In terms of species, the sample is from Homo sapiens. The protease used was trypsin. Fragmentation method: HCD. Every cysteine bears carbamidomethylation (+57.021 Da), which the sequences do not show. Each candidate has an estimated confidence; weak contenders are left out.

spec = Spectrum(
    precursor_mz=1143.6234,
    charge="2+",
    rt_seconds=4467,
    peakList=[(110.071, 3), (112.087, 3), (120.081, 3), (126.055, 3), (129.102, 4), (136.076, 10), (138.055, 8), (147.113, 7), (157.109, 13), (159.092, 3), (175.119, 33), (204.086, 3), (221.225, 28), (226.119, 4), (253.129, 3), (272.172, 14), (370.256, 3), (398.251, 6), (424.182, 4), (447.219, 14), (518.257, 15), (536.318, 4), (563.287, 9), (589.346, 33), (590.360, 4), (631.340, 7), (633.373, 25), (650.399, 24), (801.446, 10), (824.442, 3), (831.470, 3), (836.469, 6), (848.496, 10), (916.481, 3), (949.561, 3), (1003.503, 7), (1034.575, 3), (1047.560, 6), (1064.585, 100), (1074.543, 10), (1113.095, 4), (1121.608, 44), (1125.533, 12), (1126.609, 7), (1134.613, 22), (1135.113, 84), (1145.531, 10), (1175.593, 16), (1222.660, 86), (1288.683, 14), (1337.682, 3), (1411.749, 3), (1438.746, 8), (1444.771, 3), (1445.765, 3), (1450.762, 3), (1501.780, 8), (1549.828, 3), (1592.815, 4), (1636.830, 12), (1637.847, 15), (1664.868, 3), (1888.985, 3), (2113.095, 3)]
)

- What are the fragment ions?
  175.119	y1
650.399	y6
848.496	y8
1034.575	y9
1121.608	y10
1222.660	y11
1337.682	y12
1450.762	y13
1549.828	y14
1888.985	y17
398.251	b3
836.469	b7
949.561	b8
1064.585	b9
1438.746	b12
1636.830	b14
157.109	y1-H2O
536.318	y5-NH3
633.373	y6-NH3
831.470	y8-NH3
2113.095	y19-NH3
1047.560	b9-NH3
370.256	a3
1134.613	prec-H2O^2+
1135.113	prec-NH3^2+
226.119	internal PQ
112.087	imm. R-NH3
159.092	imm. W
1637.847	b14 isotope

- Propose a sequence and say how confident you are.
  RQLPQNVLDTSWPTPPPALR
Probability correct: 99%

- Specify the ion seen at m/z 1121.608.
  The ion y10 gives the peak at m/z 1121.608; it corresponds to the last 10 residues (SWPTPPPALR), charge 1+.

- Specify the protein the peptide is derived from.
  Unconventional myosin-Ic (MYO1C, O00159), residues 822 to 841.